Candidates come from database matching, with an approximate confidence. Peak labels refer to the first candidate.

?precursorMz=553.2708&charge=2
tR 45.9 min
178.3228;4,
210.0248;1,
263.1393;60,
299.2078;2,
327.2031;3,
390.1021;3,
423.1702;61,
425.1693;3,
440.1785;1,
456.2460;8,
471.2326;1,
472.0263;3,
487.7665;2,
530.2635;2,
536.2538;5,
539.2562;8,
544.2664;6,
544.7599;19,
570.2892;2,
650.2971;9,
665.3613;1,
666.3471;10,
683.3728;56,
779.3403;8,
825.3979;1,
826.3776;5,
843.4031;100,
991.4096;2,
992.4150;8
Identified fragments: 263.1393 = y2 +PF, 423.1702 = y3 +C(cam), 536.2538 = y4 +I, 650.2971 = y5 +N, 779.3403 = y6 +E, 327.2031 = b4, 456.2460 = b5 +E, 570.2892 = b6 +N, 683.3728 = b7 +I, 843.4031 = b8 +C(cam), 665.3613 = b7-H2O, 666.3471 = b7-NH3, 825.3979 = b8-H2O, 826.3776 = b8-NH3, 299.2078 = a4, 544.2664 = precursor-H2O²⁺, 544.7599 = precursor-NH3²⁺
Top hit: GVGIENIC(cam)PF - firm, 99%
Chemical formula: C49H76N12O15S
Monoisotopic mass: 1104.5274 Da
Backbone bonds with an ion: 5 of 9
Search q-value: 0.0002
Observed mass: 1104.527 Da
Peptide ends: one end was not made by the enzyme
Order taken from the database: G1-I4, P9-F10

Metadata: Material from Staphylococcus aureus was analysed. Activity-based protein profiling was used to find active retaining glycosidases in methicillin-resistant Staphylococcus aureus as possible drug targets. Live USA300 JE2 cells were labelled with a cocktail of three biotinylated glycosidase probes or with DMSO vehicle, in three biological replicates, and the probe-bound proteins were enriched on streptavidin and identified by LC-MS/MS. Candidate enzymes were then tested by CRISPRi silencing for growth, biofilm formation and virulence. Experimental condition: strain: USA300 JE2; material: cells; medium: tryptic soy agar with 100 mM MgCl2; time: 24 h growth; extract: streptavidin enrichment of probe-labelled proteins. Proteins were cut into peptides with trypsin. The fragmentation method was CID, and the measurements were made on LTQ Orbitrap.